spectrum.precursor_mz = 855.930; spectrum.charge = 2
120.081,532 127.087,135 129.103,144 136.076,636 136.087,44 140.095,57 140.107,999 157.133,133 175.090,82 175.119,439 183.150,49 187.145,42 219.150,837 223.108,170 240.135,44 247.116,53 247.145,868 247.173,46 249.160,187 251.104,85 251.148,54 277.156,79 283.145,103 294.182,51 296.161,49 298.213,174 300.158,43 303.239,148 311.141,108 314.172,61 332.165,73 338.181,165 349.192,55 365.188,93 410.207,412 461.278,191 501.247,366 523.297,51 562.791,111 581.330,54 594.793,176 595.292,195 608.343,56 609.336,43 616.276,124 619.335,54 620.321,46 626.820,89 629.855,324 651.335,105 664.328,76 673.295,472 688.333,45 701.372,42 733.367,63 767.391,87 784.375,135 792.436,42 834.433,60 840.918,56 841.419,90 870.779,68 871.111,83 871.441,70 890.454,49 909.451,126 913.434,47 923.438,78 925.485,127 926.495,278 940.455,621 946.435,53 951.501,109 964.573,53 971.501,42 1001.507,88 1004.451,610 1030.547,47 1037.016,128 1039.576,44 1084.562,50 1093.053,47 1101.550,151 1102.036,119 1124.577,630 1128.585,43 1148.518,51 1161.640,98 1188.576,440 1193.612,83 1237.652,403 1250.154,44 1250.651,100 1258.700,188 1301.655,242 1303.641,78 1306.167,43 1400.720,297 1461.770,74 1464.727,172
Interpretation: VFYLK(prop)M(ox)K(prop)GDYYR - fairly high
Formula: C82H119N17O21S | Matched intensity: 58% | Backbone bonds with an ion: 9 of 11 | Observed mass: 1709.845 Da | Order taken from the database: V1-F2, M6-K7
What each peak is:
| m/z | ion |
|---|---|
| 175.12 | y1 |
| 338.18 | y2 |
| 501.25 | y3 |
| 616.28 | y4 |
| 673.30 | y5 |
| 1004.45 | y7 |
| 1188.58 | y8 |
| 594.79 | y8++ |
| 1301.66 | y9 |
| 651.34 | y9++ |
| 1464.73 | y10 |
| 247.15 | b2 |
| 410.21 | b3 |
| 523.30 | b4 |
| 940.46 | y7-CH4SO |
| 1124.58 | y8-CH4SO |
| 562.79 | y8-CH4SO++ |
| 619.34 | y9-CH4SO++ |
| 1400.72 | y10-CH4SO |
| 1193.61 | b9-NH3 |
| 219.15 | a2 |
| 249.16 | internal YL-CO |
| 277.16 | internal YL |
| 283.15 | internal FY-CO |
| 298.21 | internal LK(prop) |
| 311.14 | internal FY |
| 332.17 | internal K(prop)M(ox) |
| 461.28 | internal YLK(prop) |
| 608.34 | internal FYLK(prop) |
| 120.08 | Imm-F |
| 136.08 | Imm-Y |
| 595.29 | y8++ isotope |

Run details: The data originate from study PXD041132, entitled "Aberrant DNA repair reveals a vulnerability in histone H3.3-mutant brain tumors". Sample origin: Homo sapiens. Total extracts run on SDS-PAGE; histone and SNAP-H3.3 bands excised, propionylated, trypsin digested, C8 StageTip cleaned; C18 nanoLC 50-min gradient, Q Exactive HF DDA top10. Sample conditions: strain: U2OS; material: cells (histone gel bands from total extract). The proteins had been digested by trypsin. Acquisition: HCD on Q Exactive HF.